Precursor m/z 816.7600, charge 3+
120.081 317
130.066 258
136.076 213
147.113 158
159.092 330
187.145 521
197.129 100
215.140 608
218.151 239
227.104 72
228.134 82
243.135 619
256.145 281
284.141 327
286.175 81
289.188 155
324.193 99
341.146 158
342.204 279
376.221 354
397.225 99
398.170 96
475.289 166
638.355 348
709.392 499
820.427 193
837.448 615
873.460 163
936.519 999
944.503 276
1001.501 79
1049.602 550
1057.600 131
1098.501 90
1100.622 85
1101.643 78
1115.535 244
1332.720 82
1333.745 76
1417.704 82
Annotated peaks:
147.113,y1+ +K
218.151,y2+ +A
289.188,y3+ +A
376.221,y4+ +S
475.289,y5+ +V
638.355,y6+ +Y
709.392,y7+ +A
837.448,y8+ +Q
936.519,y9+ +V
1049.602,y10+ +L
243.135,b2+ +EL
342.204,b3+ +V
1001.501,b9+
1115.535,b10+ +N
820.427,y8-NH3+
324.193,b3-H2O+
215.140,a2+
227.104,internal PE
228.134,internal VQ
256.145,internal PW-CO
284.141,internal PW
341.146,internal PEN
397.225,internal PWL
398.170,internal GPEN
120.081,Imm-F
136.076,Imm-Y
159.092,Imm-W
Putative peptide: ELVFQTGPENPWLVQAYVSAAK picked at isotope +1
Reliability: 90%
Modified residues: none
Theoretical neutral mass: 2446.2533 Da
Backbone bonds with an ion: 14 of 21
Taxon: Homo sapiens
Precursor neutral mass: 2447.258 Da (M+1 peak)
Order taken from the database: E1-L2, F4-E9, P11-W12

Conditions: Species: Homo sapiens. Conditions of this sample: strain: MCF7; material: cell line. Enzyme: trypsin. Fragmentation = HCD.